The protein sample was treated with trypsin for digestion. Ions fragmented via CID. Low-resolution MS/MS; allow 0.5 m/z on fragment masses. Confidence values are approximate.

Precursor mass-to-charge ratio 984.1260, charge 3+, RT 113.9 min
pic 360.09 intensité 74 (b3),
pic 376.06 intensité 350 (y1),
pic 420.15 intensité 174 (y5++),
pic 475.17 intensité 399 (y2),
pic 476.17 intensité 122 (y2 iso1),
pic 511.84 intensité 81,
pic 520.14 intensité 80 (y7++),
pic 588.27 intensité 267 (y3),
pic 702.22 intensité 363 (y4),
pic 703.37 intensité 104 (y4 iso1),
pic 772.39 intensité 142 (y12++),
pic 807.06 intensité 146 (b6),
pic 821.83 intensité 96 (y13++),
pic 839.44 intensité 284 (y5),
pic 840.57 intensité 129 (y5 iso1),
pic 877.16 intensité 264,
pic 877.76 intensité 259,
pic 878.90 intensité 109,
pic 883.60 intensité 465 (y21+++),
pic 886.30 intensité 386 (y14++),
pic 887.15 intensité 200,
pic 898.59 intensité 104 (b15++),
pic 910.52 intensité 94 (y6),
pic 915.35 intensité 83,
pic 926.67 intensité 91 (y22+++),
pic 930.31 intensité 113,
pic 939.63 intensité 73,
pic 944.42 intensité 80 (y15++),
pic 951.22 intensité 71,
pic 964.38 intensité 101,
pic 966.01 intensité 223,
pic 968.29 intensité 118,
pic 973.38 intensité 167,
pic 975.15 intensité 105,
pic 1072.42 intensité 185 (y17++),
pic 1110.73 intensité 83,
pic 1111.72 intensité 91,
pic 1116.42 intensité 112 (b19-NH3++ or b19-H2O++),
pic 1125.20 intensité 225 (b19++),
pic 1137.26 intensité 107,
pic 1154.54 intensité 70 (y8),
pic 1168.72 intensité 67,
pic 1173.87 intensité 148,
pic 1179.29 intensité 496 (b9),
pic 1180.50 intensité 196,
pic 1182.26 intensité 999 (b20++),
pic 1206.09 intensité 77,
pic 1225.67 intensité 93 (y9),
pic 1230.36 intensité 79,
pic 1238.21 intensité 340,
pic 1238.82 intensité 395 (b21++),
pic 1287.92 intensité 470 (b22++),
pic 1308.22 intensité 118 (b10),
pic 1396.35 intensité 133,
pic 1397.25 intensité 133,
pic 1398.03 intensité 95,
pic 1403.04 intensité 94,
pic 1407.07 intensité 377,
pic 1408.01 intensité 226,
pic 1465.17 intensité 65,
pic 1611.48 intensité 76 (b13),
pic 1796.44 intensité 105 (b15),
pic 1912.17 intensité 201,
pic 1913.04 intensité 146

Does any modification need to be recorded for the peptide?
Yes, specifically acetylation on the N-terminus, carbamidomethylation on C8 and a TMT 6/10/11-plex tag on K23.

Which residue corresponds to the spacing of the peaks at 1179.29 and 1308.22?
That is a gap of 128.93, so it matches glutamate (E) (residue mass 129.04).

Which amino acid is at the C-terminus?
Lysine, i.e. K.

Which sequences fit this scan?
(ac)-MEGYQRPC(cam)DEVGFNADEAHNIVK(tmt) (almost certain)